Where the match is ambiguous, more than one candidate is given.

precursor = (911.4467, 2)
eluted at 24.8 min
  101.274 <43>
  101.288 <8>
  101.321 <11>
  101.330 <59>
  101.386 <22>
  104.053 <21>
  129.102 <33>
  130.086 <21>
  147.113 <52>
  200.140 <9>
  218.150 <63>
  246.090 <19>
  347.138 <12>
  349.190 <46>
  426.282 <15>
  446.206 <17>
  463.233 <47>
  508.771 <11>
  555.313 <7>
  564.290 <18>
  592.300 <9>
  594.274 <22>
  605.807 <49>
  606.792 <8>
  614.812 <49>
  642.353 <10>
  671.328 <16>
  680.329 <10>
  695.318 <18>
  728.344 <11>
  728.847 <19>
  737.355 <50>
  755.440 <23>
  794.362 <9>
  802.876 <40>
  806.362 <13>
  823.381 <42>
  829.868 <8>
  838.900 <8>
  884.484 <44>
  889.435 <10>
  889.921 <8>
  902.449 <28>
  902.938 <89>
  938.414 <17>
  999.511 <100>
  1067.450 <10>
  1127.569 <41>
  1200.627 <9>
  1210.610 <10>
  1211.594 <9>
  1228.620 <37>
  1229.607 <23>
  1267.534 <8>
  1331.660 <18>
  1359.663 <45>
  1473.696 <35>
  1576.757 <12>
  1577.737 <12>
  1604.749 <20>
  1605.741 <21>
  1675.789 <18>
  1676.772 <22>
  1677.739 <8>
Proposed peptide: LGVRESLEDQTMNMAK
Certainty: very strong, 99%
Monoisotopic mass: 1820.8761 Da | Mass error: +1.5 ppm | Share of listed intensity explained: 80% | Bond coverage: 11 of 15 | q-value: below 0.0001 | Protein: L-fucose isomerase (fucI, B2UN39) | Location: 19-34 | Order taken from the database: L1-R4, E5-S6
Explained peaks:
147.113: y1+
218.150: y2+
349.190: y3+
463.233: y4+
594.274: y5+
695.318: y6+
823.381: y7+
938.414: y8+
1067.450: y9+
426.282: b4+
642.353: b6+
755.440: b7+
884.484: b8+
999.511: b9+
1127.569: b10+
564.290: b10++
1228.620: b11+
614.812: b11++
1359.663: b12+
680.329: b12++
1473.696: b13+
737.355: b13++
1604.749: b14+
802.876: b14++
1675.789: b15+
129.102: y1-H2O+
130.086: y1-NH3+
200.140: y2-H2O+
446.206: y4-NH3+
806.362: y7-NH3+
1210.610: b11-H2O+
1211.594: b11-NH3+
605.807: b11-H2O++
671.328: b12-H2O++
728.344: b13-H2O++
728.847: b13-NH3++
794.362: b14-NH3++
1200.627: a11+
1331.660: a12+
902.938: parent-NH3++
246.090: int MN
347.138: int TMN
104.053: imm(M)
1605.741: b14+ M+1

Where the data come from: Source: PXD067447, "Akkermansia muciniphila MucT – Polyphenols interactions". The sample is from Akkermansia muciniphila ATCC BAA-835. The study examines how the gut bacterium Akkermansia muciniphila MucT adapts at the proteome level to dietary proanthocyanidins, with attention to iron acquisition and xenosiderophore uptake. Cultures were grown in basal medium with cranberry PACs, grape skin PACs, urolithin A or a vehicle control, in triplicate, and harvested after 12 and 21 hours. Conditions of this sample: strain: MucT (ATCC BAA-835); material: cells; medium: basal medium; treatment: vehicle control; time: 12 h. The proteins underwent trypsin digestion. Fragmentation by HCD; spectra measured on Orbitrap Exploris 480.